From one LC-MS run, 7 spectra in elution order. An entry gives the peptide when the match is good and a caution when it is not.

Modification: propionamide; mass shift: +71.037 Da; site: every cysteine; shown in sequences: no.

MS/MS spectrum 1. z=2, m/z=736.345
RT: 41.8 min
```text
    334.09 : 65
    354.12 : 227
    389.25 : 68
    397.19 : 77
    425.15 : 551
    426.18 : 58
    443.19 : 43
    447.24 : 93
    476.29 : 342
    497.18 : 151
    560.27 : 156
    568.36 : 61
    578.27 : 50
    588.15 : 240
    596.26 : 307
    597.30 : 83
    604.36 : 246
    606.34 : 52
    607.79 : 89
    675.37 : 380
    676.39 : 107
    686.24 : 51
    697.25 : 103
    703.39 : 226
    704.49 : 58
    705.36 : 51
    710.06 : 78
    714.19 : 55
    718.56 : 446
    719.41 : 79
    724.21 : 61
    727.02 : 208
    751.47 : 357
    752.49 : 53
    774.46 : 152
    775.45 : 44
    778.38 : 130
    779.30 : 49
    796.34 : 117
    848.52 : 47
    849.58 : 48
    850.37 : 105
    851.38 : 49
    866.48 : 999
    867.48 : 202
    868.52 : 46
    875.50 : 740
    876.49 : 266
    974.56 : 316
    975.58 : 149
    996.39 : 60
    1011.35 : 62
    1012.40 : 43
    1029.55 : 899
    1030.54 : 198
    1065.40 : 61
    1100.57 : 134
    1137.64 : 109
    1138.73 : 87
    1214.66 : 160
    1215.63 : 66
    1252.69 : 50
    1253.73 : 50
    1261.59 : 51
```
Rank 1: M(+15.99)ADYVTVDLNASR picked at isotope +1
Certainty: fairly high, 90%
Matched intensity: 37%
Peak labels: 334.09 = b3, 447.24 = y4, 497.18 = b4, 560.27 = y5, 568.36 = a5, 578.27 = b5-H2O, 596.26 = b5, 597.30 = b5 M+1, 675.37 = y6, 676.39 = y6 M+1, 697.25 = b6, 727.02 = prec-H2O^2, 774.46 = y7, 775.45 = y7 M+1, 778.38 = b7-H2O, 779.30 = b7-H2O M+1, 796.34 = b7, 875.50 = y8, 876.49 = y8 M+1, 974.56 = y9, 975.58 = y9 M+1, 1137.64 = y10, 1138.73 = y10 M+1, 1252.69 = y11

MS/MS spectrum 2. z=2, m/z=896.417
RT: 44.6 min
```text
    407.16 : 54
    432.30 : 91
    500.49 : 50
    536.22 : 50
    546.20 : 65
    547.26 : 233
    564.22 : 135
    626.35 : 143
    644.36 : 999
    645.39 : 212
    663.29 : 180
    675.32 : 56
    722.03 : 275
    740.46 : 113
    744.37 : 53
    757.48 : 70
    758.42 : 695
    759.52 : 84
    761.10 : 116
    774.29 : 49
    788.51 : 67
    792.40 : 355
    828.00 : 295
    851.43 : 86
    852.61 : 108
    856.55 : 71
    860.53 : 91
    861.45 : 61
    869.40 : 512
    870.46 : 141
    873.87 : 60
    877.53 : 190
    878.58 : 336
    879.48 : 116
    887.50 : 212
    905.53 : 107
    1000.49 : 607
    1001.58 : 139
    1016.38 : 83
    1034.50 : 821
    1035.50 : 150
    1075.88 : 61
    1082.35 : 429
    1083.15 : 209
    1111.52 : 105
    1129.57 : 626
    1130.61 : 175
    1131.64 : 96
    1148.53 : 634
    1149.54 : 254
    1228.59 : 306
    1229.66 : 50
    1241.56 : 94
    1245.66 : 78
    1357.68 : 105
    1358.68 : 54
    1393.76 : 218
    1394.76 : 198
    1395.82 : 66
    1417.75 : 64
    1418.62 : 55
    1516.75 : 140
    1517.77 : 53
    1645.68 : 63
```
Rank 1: GDVYEVEIENPN(+0.98)GVEK
Certainty: fairly high, 95%
Matched intensity: 64%
Peak labels: 407.16 = a4, 432.30 = y4, 536.22 = a5, 546.20 = b5-H2O, 547.26 = y5, 564.22 = b5, 626.35 = y6-H2O, 644.36 = y6, 663.29 = b6, 740.46 = y7-H2O, 758.42 = y7, 759.52 = y7 M+1, 761.10 = y13^2, 774.29 = b7-H2O, 792.40 = b7, 905.53 = b8, 1000.49 = y9, 1001.58 = y9 M+1, 1034.50 = b9, 1035.50 = b9 M+1, 1111.52 = y10-H2O, 1129.57 = y10, 1130.61 = y10 M+1, 1148.53 = b10, 1149.54 = b10 M+1, 1228.59 = y11, 1229.66 = y11 M+1, 1245.66 = b11, 1357.68 = y12, 1358.68 = y12 M+1, 1417.75 = b13, 1418.62 = b13 M+1, 1516.75 = b14, 1517.77 = b14 M+1, 1645.68 = b15

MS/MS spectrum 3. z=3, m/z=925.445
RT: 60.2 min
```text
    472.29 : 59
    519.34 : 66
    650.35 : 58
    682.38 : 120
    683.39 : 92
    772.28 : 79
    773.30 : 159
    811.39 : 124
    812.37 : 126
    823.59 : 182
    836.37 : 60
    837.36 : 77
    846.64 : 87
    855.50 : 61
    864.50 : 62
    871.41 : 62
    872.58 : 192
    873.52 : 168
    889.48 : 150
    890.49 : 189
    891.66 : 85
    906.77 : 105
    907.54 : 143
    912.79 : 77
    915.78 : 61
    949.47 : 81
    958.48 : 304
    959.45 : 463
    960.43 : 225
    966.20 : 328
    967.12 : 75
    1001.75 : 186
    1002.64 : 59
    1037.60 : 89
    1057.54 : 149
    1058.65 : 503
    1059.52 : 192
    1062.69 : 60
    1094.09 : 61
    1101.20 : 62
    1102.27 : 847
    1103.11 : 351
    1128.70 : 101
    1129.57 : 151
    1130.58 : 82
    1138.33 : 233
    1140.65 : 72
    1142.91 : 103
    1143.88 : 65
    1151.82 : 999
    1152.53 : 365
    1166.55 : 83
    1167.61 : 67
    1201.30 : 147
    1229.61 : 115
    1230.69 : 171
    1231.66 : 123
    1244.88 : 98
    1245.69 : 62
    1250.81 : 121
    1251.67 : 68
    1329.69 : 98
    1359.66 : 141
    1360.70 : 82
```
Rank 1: VGESVVSNAADVTCNGHILADFNDVR picked at isotope +1
Certainty: fairly high, 90%
Not ruled out: VGESVVSNAADVTCN(+0.98)GHILADFNDVR [very low, 5%]
Matched intensity: 41%
Peak labels, assuming the first: 472.29 = b5, 650.35 = y5, 772.28 = b8, 773.30 = y13^2, 823.59 = y14^2, 836.37 = y7, 912.79 = b18^2, 949.47 = y8, 966.20 = y17^2, 1001.75 = y18^2, 1058.65 = y19^2, 1102.27 = y20^2, 1128.70 = b12, 1151.82 = y21^2, 1201.30 = y22^2, 1229.61 = b13, 1244.88 = y23^2, 1250.81 = b24^2

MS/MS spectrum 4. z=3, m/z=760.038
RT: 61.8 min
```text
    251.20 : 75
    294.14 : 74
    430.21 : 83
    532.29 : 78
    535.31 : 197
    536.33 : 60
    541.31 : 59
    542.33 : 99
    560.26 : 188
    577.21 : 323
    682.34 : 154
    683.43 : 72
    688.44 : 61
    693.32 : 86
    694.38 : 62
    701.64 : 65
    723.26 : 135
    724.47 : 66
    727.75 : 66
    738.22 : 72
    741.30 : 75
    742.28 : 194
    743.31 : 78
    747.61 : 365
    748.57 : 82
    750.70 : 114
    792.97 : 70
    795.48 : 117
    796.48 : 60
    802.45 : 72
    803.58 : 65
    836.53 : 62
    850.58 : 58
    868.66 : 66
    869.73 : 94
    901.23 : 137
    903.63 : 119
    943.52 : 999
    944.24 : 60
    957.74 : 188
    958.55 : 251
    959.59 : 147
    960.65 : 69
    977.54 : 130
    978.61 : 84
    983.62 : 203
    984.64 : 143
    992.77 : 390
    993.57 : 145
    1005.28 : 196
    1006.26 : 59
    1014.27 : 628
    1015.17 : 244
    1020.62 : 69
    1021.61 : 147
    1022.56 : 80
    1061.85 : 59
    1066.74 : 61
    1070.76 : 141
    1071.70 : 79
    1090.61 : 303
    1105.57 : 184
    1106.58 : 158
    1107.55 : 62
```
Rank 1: HLLLTDIAGLEDHHGDMDFK picked at isotope +1
Certainty: medium, 75%
Peak labels: 251.20 = b2, 294.14 = y2, 560.26 = b5-H2O, 693.32 = b6, 792.97 = y14^2, 850.58 = y15^2, 869.73 = b16^2, 901.23 = y16^2, 957.74 = y17^2, 983.62 = b18-H2O^2, 992.77 = b18^2, 1014.27 = y18^2, 1070.76 = y19^2

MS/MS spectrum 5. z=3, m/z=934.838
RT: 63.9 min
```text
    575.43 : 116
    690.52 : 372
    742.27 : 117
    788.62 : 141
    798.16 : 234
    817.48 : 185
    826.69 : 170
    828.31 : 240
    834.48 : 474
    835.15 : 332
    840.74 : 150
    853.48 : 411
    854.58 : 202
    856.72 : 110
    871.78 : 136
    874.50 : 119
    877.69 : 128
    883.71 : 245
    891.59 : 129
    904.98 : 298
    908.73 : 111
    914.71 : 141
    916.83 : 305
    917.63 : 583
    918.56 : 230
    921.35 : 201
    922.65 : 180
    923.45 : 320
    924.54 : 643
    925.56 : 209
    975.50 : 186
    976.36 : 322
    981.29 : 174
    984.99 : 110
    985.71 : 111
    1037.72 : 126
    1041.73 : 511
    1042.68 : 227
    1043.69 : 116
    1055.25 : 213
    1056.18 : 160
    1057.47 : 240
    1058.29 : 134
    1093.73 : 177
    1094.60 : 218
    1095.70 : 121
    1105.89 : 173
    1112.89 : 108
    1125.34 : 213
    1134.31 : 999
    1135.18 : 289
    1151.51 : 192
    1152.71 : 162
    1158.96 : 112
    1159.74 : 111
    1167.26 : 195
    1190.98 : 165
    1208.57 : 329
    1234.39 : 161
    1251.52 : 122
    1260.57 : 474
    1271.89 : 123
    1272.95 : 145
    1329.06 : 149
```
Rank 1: IGLPVVVRPAYTLGGTGGGIAYN(+0.98)GEELK
Certainty: fairly high, 85%
Matched intensity: 43%
Peak labels: 575.43 = y5, 690.52 = y6, 798.16 = b16^2, 826.69 = b17^2, 834.48 = b8, 853.48 = y7, 854.58 = y7 M+1, 883.71 = b19^2, 924.54 = y8, 925.56 = y8 M+1, 984.99 = y20^2, 1037.72 = y9, 1057.47 = b22^2, 1094.60 = y10, 1095.70 = y10 M+1, 1112.89 = y22^2, 1134.31 = b24-H2O^2, 1151.51 = y11, 1152.71 = y11 M+1, 1208.57 = y12, 1260.57 = y25^2, 1329.06 = b27^2

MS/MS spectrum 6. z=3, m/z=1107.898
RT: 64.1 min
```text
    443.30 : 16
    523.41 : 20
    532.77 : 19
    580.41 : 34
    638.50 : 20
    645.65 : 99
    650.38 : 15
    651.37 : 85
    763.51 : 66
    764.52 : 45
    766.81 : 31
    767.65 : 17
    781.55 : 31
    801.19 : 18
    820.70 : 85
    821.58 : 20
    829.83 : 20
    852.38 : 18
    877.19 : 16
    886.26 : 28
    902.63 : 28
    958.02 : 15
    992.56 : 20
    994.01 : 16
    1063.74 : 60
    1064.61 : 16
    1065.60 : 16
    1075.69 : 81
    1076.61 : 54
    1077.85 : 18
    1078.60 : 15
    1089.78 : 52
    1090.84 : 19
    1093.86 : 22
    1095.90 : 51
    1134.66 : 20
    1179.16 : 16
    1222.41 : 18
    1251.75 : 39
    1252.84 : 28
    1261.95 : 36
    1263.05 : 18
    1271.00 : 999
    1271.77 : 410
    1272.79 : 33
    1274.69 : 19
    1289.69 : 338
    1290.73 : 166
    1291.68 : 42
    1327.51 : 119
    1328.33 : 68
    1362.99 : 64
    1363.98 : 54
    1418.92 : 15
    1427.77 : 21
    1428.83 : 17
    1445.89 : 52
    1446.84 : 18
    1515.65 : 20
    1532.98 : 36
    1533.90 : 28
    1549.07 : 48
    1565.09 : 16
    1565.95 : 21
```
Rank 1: QPIEEALPSQPVEVTGLSGVPEAGDHFYVVR picked at isotope +1
Certainty: fairly high, 85%
Not ruled out: QPIEEALPSQ(+0.98)PVEVTGLSGVPEAGDHFYVVR [very low, 10%]
Matched intensity: 59%
Peak labels, assuming the first: 580.41 = b5-NH3, 645.65 = y11^2 or b12^2, 651.37 = b6-NH3, 763.51 = b7-H2O, 781.55 = b7, 820.70 = y6, 821.58 = y6 M+1, 829.83 = b16-H2O^2, 886.26 = b17-H2O^2, 902.63 = y17^2, 1063.74 = y9, 1064.61 = y9 M+1, 1075.69 = b10-H2O, 1093.86 = b10, 1271.00 = y24^2, 1289.69 = y11 or b12, 1327.51 = y25^2, 1362.99 = y26^2, 1445.89 = y13, 1446.84 = y13 M+1, 1532.98 = y14, 1533.90 = y14 M+1

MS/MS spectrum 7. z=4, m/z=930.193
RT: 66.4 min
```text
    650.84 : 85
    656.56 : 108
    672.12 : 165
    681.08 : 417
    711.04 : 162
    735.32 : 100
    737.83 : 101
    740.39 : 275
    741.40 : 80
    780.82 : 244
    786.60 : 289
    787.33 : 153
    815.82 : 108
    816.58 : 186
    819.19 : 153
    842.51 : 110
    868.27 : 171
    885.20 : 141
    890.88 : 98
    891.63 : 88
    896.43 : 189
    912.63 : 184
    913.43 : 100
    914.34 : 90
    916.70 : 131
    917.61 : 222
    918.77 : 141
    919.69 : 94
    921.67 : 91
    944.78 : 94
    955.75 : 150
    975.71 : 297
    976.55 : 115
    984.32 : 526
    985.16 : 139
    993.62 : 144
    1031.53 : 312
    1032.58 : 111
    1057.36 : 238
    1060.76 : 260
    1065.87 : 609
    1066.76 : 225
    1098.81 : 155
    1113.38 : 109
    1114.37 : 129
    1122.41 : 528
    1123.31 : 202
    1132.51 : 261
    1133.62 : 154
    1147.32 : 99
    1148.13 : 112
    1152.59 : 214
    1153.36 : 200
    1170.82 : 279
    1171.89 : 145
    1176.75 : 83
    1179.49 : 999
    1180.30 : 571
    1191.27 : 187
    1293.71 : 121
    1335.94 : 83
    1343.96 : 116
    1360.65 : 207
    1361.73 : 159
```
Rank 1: QANVTLNYFHHAITNEIYLNPMTYQNSNYDK picked at isotope +1
Certainty: low, 55%
Not ruled out: QANVTLNYFHHAITN(+0.98)EIYLNPMTYQNSNYDK [very low, 20%]; QAN(+0.98)VTLNYFHHAITNEIYLNPMTYQNSNYDK [very low, 5%]
Peak labels, assuming the first: 681.08 = y11^2, 740.39 = y6, 868.27 = y7, 984.32 = b17^2, 1031.53 = y8, 1032.58 = y8 M+1, 1065.87 = b18^2, 1122.41 = b19^2, 1132.51 = y9, 1133.62 = y9 M+1, 1179.49 = b20^2, 1343.96 = b23^2, 1360.65 = y11, 1361.73 = y11 M+1

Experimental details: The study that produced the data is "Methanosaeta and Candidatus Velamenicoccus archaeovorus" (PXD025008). The sample: run type: fraction series; organism: Methanosaeta and Candidatus Velamenicoccus archaeovorus (enrichment culture); material: cells; medium: methanogenic medium with limonene as carbon source; extract: 10 000 S pellet (10kS cells); fraction: gel slice 04. The digest was prepared with trypsin. Spectra were acquired by CID fragmentation; the instrument was LTQ Orbitrap Velos. Fragments were measured at unit resolution, so match them within 0.5 m/z.